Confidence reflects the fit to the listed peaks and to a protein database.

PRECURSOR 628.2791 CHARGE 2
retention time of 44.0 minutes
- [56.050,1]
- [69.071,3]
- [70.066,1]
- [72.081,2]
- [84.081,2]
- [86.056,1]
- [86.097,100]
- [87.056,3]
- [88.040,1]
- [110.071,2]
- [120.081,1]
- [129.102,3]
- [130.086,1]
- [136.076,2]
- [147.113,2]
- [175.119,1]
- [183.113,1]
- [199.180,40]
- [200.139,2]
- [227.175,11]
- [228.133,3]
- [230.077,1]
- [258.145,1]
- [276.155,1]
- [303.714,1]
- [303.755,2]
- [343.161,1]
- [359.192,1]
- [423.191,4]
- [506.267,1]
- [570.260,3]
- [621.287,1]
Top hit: ILNDDDFM(+15.99)EK - near certain, 99%
Formula: C53H82N12O21S
Theoretical neutral mass: 1254.5438 Da
Mass error: -0.1 ppm
From protein: Thymidylate synthase (thyA, A0ABM9MZU8)
Species: Fructobacillus tropaeoli
Measured neutral mass: 1254.544 Da
Peak annotations:
  86.097 imm(L/I)
  199.180 a(2)
  227.175 b(2)
  423.191 y(3)
  129.102 y(1)-H2O
  228.133 int(LN)
  87.056 imm(N)
  570.260 y(4)
  147.113 y(1)
  200.139 int(LN-CO)
  84.081 imm(K-NH3)
  120.081 imm(F)
  130.086 y(1)-NH3
  359.192 y(3)-CH4SO
  258.145 y(2)-H2O
  88.040 imm(D)
  276.155 y(2)
  621.287 y(5)-CH4SO
  343.161 int(LND)
  230.077 int(ND)

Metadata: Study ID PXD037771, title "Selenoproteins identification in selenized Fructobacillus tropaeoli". Sample organism: Fructobacillus tropaeoli. Recorded for this sample: strain: CRL 2034; material: cell-free extract; medium: MRSf; time: 24 h growth; extract: size-exclusion chromatography selenium peak fraction, trypsin digest. Proteins were proteolysed with trypsin. The peptide ions were fragmented by HCD; the mass spectrometer was Q Exactive HF.